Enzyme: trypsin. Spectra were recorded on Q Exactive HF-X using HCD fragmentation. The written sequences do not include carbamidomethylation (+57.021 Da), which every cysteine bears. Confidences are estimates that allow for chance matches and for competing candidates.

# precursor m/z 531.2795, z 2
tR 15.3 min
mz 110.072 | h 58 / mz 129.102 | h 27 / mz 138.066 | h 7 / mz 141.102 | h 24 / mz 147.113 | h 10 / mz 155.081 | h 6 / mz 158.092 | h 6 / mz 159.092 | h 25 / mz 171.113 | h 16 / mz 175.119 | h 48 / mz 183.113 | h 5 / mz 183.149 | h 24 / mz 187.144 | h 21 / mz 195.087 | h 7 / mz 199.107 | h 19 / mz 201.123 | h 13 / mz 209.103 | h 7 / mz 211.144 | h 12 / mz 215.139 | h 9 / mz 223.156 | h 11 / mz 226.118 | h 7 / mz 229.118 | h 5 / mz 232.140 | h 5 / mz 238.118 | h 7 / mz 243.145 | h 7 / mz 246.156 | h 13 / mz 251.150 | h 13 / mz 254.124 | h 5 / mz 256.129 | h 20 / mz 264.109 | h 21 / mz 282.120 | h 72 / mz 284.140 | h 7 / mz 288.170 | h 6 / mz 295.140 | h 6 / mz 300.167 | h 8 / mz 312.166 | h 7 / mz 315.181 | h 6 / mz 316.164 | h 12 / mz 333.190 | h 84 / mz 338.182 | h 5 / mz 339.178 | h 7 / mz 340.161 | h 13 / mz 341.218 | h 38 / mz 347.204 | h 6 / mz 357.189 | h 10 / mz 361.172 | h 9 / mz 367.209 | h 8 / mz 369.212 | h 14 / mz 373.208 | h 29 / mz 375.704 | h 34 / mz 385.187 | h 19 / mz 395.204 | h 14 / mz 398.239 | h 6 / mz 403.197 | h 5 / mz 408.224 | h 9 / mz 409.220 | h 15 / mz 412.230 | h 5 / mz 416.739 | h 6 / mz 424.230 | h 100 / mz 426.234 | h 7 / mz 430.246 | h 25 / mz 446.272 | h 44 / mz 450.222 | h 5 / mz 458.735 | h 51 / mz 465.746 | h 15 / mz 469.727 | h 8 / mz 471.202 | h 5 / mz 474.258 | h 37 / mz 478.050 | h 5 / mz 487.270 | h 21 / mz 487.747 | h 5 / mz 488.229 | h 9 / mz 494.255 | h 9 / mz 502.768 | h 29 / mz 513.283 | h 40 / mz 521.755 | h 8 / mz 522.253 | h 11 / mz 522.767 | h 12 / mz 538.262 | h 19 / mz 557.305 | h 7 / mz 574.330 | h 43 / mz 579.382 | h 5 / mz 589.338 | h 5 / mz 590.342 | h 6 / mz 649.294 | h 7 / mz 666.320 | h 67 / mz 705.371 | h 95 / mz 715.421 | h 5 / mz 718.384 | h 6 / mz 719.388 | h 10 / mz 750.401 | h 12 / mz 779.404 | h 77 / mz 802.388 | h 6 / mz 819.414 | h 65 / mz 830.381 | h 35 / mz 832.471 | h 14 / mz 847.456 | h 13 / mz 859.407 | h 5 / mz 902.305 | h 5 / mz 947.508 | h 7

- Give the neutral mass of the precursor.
  Subtract 1.00728 from the m/z and multiply the result by 2: 1060.544 Da.

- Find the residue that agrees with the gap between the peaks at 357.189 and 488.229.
  Observed 131.040, residue mass 131.040, matched to methionine (M).

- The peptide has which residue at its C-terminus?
  R = arginine.

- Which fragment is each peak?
  y1-NH3 = 158.092, y1 = 175.119, y2 = 246.156, y3-H2O = 315.181, y3-NH3 = 316.164, y3 = 333.190, b2-H2O = 339.178, b2-NH3 = 340.161, b2 = 357.189, y4 = 446.272, b3-NH3 = 471.202, b3 = 488.229, prec-NH3^2 = 522.767, y5-NH3 = 557.305, y5 = 574.330, y6 = 705.371, y7-NH3 = 802.388, y7 = 819.414

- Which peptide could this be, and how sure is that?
  K[GG]NMQLSAR [99%]

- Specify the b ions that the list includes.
  b2 and b3.

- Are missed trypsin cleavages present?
  There are none.

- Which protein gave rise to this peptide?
  Hexose carrier protein (A0A0F7SP73), residues 13 to 20.